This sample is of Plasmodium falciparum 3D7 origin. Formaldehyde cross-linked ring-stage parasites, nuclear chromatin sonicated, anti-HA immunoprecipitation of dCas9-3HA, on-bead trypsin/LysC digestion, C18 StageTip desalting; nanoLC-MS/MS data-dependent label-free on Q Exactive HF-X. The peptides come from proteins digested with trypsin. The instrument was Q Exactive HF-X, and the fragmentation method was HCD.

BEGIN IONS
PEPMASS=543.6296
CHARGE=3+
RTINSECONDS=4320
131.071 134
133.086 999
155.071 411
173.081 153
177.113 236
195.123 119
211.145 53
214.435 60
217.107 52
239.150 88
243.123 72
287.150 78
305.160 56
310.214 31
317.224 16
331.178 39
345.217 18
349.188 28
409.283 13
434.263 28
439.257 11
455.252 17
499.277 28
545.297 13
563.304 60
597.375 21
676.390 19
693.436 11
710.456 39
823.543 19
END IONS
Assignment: EVPLVVSNDIESLSK (prob. 90%)
Modifications: none | Theoretical neutral mass: 1627.8669 Da | Precursor error: +0.1 ppm | Matched intensity: 4% | Bonds covered: 4 of 14 | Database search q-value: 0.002 | Stretches of unproven order: E1-L4, V5-D9, S12-K15
Ion assignments: {"434.263": "y4", "563.304": "y5", "676.390": "y6", "439.257": "b4", "545.297": "y5-H2O"}